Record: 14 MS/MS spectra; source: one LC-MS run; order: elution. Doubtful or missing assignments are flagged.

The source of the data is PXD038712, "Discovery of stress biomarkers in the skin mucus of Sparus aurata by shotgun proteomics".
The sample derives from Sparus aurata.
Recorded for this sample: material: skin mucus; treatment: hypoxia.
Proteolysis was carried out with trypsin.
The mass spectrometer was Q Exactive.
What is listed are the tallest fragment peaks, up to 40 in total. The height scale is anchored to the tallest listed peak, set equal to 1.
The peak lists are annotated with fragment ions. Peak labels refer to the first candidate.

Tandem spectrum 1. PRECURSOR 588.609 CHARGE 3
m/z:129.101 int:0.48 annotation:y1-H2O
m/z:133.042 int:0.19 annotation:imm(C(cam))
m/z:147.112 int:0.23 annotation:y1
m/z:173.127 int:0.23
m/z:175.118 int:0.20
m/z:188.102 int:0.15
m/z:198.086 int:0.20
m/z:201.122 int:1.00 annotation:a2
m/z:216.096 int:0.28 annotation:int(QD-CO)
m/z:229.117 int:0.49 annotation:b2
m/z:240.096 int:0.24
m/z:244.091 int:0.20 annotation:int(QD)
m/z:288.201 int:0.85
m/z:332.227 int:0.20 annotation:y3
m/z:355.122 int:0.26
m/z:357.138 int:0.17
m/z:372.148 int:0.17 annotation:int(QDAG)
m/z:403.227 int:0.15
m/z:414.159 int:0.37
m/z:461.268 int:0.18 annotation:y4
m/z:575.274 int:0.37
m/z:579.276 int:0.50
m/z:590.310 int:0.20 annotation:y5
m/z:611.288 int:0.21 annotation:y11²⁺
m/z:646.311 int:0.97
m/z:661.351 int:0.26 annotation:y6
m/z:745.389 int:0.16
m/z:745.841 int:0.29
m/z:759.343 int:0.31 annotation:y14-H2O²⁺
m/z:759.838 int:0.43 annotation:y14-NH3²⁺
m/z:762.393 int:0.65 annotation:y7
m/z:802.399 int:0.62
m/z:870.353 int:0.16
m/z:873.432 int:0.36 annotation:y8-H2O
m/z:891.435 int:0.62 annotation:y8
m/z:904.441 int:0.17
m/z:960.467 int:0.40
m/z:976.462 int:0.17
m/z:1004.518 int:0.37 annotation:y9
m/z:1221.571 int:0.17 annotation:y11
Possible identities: {"VEQDAGC[Carbamidomethyl]LETAEEGKK": "very high, 99%"}

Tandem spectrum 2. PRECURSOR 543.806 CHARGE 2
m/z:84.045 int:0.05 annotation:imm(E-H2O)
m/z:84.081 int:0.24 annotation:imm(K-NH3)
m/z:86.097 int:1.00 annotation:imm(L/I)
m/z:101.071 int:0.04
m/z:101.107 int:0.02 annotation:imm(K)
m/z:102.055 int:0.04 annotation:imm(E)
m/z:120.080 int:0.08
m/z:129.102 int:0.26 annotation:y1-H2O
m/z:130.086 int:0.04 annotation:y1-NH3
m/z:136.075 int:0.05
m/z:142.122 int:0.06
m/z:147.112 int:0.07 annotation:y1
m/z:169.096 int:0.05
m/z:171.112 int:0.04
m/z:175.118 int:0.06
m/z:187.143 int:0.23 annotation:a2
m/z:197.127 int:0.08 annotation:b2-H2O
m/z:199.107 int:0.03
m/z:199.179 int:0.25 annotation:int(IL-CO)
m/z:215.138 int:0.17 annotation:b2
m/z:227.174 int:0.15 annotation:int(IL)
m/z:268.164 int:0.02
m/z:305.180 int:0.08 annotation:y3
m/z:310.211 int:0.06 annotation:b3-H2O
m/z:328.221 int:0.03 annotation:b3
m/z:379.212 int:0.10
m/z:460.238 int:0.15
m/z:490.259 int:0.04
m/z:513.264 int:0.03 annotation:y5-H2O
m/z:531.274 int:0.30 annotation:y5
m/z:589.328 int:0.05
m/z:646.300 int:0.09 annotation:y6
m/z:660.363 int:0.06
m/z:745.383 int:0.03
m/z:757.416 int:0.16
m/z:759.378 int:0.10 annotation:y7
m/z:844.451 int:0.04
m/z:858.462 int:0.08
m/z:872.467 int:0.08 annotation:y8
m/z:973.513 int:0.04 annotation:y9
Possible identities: {"ITILDPETGK": "low, 50%", "ITIIDPETGK": "low, 50%"}
The I/L forms fit the peaks equally well.

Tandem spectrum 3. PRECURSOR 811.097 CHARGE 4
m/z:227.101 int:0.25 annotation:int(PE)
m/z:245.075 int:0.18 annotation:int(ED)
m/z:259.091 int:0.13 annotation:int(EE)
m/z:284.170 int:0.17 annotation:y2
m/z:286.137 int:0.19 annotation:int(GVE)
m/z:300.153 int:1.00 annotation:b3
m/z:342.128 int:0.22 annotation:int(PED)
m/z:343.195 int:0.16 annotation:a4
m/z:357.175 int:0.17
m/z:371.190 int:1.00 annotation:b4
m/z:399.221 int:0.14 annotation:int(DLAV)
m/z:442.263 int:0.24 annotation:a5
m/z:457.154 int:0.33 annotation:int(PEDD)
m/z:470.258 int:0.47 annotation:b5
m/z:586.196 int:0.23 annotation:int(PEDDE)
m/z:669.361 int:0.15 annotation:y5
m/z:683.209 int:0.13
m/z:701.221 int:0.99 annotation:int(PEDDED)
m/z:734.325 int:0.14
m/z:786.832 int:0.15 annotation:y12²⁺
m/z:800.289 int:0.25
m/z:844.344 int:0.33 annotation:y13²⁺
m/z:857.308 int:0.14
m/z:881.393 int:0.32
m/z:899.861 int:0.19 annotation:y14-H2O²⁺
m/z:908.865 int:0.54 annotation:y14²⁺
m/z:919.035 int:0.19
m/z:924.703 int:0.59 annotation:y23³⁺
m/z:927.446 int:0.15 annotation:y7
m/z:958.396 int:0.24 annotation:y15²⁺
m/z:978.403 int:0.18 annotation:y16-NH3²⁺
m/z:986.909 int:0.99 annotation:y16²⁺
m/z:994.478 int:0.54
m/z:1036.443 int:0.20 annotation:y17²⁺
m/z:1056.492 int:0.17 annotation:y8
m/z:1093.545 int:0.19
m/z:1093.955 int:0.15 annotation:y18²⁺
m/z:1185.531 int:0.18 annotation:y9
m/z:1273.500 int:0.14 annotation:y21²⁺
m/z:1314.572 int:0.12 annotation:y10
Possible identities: {"ADLAVPEDDEDVGVEDEEEEEEEKEQHK": "very high, 99%"}

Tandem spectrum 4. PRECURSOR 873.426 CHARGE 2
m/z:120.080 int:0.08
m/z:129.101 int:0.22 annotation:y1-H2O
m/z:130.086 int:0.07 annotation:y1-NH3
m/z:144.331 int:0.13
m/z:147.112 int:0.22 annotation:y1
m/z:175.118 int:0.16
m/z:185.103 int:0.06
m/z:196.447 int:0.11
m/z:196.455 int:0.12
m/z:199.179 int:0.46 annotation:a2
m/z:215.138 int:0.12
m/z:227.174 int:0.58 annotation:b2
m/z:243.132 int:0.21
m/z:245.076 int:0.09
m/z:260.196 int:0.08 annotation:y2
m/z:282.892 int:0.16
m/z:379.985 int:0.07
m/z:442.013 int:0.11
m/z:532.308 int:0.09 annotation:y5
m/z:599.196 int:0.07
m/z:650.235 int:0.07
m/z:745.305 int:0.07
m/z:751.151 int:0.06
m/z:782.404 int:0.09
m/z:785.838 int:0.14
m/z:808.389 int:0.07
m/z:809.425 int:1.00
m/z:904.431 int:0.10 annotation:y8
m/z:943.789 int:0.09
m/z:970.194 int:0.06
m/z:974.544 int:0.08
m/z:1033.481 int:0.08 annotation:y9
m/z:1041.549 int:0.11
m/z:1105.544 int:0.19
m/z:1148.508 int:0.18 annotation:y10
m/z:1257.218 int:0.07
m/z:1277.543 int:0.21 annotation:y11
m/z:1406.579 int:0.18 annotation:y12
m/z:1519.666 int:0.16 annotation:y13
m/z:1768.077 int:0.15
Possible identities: {"LLLEEDENEESNAIK": "very high, 99%"}

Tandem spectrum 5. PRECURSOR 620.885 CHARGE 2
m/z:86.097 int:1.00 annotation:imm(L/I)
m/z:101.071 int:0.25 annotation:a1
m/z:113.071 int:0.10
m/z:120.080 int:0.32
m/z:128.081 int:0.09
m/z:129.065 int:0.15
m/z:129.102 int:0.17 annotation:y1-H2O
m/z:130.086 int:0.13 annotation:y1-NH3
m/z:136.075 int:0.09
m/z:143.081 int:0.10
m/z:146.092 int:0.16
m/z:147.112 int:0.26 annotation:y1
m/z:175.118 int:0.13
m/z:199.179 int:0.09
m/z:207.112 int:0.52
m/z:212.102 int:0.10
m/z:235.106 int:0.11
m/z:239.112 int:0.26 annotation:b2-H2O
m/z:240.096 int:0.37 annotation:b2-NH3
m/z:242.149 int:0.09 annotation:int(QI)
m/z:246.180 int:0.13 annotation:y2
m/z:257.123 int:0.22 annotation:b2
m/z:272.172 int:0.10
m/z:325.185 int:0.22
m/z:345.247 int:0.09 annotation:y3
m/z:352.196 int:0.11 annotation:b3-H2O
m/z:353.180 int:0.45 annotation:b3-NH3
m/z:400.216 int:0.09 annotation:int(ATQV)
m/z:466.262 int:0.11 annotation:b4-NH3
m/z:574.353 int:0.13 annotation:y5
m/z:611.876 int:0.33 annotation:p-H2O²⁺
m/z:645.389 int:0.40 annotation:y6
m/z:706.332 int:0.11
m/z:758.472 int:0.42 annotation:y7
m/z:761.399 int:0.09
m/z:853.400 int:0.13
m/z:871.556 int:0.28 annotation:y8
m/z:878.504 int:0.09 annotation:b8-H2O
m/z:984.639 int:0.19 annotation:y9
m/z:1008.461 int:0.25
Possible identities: {"QQILLATQVVK": "very high, 99%"}

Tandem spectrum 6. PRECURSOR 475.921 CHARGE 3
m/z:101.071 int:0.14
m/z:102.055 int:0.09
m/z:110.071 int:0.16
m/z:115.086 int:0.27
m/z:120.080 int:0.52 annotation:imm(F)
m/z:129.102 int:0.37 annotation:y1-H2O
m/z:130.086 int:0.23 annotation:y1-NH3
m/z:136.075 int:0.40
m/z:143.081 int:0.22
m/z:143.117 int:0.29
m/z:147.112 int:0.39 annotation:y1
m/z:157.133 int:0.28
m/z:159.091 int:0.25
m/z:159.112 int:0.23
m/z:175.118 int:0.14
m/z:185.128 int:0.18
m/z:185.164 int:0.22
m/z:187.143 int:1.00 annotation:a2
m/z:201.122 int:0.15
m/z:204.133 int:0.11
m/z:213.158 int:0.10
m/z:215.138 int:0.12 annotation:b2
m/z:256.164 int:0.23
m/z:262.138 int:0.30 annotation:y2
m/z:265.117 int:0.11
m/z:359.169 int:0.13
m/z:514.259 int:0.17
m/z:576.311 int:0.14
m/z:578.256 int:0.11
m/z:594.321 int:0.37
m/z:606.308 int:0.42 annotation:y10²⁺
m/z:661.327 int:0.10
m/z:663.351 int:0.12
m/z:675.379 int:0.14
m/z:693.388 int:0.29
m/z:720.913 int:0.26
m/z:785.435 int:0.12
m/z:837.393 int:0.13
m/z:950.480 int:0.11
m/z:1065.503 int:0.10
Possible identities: {"TLNNRFASFIDK": "high, 90%"}

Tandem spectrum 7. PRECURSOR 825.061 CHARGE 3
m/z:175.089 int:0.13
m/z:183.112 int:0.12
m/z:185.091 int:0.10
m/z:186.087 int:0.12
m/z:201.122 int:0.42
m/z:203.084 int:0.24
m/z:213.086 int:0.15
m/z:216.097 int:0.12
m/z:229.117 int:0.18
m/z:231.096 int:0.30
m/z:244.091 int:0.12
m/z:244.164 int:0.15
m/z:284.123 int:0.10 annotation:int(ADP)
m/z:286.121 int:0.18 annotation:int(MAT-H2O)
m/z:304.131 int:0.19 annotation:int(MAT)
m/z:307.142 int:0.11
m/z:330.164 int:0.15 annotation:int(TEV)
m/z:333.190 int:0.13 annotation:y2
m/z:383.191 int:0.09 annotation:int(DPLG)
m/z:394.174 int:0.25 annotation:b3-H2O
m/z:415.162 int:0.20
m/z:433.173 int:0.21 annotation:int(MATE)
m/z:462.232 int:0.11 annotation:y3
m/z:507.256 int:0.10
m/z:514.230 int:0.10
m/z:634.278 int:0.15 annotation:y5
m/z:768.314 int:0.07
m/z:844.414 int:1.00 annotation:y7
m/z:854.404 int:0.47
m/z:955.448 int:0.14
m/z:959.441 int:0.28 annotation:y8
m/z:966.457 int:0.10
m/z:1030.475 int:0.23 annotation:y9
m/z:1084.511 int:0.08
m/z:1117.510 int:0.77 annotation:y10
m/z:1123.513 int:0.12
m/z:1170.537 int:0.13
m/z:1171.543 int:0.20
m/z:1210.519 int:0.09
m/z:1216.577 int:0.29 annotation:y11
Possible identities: {"TFYEKRMATEVSADPLGDEWK": "high, 90%"}

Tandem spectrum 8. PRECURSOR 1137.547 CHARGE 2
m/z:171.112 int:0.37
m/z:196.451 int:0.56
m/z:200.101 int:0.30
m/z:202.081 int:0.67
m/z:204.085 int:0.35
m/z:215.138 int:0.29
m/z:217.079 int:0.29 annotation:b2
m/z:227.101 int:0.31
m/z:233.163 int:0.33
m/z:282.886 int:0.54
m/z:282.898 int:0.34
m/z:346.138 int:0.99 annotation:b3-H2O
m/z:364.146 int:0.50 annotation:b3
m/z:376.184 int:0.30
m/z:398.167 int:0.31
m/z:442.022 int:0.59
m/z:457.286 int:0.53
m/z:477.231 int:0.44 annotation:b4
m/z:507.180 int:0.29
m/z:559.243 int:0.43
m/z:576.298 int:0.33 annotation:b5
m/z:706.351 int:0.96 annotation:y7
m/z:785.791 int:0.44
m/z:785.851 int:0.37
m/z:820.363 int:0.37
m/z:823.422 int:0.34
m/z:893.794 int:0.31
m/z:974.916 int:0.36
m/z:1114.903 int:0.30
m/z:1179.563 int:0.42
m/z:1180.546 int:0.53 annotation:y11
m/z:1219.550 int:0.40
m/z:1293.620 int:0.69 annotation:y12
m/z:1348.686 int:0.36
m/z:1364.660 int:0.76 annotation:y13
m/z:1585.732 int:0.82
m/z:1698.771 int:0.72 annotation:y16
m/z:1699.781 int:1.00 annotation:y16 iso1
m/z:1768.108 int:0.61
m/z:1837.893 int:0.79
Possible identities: {"ESFLVNGYALNC[Carbamidomethyl]TVGSQGMVK": "high, 90%"}

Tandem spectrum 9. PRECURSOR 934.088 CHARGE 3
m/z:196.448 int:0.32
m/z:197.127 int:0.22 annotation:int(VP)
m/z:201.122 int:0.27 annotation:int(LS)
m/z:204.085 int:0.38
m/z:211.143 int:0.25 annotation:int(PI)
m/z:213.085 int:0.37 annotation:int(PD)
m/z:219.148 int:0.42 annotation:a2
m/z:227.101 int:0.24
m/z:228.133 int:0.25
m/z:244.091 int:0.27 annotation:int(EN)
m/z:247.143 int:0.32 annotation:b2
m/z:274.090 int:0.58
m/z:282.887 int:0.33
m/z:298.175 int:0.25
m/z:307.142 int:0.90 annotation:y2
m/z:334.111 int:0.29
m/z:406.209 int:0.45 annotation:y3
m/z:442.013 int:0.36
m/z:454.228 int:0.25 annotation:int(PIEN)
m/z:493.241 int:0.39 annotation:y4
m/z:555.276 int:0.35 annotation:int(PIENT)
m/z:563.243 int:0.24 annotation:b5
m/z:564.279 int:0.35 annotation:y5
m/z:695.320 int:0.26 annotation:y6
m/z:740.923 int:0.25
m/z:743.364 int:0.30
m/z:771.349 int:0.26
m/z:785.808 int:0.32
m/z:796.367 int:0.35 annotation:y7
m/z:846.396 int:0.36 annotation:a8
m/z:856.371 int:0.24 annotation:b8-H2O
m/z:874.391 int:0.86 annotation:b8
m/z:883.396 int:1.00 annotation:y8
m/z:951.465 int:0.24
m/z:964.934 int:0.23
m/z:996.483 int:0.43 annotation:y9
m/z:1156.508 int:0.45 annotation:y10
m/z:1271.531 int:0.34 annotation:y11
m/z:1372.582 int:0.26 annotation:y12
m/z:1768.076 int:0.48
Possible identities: {"FVSDNPDVPIENTTDC[Carbamidomethyl]LSTMASVC[Carbamidomethyl]K": "very high, 99%"}

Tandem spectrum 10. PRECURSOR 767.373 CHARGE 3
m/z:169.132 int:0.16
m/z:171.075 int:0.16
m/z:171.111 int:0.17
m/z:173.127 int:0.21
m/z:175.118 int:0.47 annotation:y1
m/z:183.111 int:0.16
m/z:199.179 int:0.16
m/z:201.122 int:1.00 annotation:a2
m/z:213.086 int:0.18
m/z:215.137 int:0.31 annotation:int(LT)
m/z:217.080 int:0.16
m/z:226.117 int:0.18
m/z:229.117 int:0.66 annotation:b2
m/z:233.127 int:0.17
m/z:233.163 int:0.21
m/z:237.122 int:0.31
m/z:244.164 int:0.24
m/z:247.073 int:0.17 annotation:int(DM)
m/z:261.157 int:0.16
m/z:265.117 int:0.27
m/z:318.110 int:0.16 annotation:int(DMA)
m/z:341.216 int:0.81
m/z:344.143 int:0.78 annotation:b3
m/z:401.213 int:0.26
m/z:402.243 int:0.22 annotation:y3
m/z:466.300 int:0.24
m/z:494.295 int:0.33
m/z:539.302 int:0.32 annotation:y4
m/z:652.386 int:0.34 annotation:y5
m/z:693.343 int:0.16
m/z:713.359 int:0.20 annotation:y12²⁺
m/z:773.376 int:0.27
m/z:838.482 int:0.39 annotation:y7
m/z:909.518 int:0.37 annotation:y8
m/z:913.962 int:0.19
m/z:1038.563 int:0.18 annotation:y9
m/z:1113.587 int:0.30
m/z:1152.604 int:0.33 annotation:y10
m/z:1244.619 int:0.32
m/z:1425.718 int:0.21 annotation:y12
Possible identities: {"VEDMADLTC[Carbamidomethyl]LNEASVLHNLR": "very high, 99%"}

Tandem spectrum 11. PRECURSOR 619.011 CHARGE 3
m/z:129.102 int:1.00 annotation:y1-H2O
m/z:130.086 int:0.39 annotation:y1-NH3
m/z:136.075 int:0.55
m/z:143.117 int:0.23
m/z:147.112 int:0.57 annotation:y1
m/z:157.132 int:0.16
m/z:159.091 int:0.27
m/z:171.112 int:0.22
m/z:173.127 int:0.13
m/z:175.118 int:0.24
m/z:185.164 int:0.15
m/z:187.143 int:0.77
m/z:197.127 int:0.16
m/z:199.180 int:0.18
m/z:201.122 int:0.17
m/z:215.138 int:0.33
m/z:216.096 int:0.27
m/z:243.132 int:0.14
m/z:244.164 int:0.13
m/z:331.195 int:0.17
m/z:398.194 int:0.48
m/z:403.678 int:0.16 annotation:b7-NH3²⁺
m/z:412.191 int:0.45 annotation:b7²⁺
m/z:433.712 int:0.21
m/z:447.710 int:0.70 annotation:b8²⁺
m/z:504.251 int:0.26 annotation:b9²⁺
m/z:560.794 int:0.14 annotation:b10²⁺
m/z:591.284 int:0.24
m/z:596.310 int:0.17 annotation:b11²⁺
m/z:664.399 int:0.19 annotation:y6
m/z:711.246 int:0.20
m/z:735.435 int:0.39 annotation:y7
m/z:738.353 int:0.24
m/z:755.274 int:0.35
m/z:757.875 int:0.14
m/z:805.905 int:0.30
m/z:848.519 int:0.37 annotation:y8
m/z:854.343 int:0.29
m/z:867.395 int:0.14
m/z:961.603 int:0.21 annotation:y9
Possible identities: {"NGQTREHALLAFTLGVK": "high, 90%"}

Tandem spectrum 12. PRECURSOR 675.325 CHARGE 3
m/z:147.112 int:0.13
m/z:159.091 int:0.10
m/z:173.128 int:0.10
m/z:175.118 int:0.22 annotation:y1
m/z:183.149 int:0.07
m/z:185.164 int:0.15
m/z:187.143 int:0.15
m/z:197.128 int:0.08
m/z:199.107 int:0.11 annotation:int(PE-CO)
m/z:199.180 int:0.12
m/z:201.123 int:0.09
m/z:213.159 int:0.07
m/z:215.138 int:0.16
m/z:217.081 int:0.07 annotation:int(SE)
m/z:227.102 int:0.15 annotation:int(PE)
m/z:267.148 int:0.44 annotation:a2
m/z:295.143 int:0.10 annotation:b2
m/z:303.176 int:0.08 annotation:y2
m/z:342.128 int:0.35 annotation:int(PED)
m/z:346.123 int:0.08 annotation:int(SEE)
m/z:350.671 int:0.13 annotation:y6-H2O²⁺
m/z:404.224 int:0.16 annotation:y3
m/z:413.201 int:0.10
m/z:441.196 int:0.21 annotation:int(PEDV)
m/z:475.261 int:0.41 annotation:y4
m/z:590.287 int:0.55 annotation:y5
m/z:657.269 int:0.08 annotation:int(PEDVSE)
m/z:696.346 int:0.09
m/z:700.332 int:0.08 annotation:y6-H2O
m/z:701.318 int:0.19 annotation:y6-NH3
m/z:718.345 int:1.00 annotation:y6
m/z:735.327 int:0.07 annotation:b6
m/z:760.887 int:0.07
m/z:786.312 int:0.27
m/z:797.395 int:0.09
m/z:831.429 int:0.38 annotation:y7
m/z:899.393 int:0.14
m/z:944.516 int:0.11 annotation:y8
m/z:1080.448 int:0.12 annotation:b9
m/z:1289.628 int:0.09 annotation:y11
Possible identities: {"FFPEDVSEELIQDATQR": "very high, 99%"}

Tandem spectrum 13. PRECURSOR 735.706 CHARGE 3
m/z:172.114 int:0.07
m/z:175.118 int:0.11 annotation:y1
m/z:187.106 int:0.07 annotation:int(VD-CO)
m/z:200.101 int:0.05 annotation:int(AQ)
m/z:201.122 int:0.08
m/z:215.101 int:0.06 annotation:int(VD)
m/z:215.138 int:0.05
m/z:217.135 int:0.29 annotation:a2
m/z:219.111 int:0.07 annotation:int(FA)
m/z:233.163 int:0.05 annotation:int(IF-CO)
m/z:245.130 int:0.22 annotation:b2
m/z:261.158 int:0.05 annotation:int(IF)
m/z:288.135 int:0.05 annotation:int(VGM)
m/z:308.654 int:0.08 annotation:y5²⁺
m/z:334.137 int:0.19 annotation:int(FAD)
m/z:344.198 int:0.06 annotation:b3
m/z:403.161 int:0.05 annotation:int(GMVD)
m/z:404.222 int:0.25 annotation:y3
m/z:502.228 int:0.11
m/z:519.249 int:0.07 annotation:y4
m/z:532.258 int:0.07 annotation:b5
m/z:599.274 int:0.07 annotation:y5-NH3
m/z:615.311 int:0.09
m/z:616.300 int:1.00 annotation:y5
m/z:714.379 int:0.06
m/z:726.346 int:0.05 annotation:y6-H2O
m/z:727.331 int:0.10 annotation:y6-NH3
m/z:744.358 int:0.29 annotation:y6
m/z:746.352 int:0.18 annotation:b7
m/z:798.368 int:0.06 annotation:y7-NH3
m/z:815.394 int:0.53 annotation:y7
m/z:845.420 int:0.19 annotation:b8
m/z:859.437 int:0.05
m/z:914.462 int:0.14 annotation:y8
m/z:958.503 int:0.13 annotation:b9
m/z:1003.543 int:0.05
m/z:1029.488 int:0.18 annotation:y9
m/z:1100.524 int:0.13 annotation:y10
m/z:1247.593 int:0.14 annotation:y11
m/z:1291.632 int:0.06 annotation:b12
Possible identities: {"MLVGMVDVIFADVAQPDQTR": "very high, 99%"}

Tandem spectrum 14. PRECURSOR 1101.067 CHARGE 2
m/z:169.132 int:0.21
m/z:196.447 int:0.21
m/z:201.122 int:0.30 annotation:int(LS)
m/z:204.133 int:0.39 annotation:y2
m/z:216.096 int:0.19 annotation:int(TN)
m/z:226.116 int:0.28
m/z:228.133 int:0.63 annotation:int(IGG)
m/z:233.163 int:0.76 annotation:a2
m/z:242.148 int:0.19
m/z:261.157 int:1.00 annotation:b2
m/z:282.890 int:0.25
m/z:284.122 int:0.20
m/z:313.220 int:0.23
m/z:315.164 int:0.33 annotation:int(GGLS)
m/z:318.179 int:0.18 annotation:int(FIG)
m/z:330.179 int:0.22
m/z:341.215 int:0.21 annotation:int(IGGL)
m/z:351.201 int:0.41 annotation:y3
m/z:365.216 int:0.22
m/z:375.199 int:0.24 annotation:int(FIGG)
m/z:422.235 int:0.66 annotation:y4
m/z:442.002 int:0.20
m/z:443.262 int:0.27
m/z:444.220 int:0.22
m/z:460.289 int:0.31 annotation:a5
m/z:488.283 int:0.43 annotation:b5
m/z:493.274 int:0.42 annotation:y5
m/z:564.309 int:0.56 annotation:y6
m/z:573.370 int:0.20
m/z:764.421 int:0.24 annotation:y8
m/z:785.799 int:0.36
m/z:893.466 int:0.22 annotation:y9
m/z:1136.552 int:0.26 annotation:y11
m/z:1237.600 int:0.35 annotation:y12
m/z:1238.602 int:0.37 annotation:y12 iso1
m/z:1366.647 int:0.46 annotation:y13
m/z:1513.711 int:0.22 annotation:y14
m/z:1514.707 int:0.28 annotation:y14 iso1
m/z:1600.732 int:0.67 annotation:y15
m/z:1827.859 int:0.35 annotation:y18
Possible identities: {"LFIGGLSFETNEESLAAAFGK": "high, 90%"}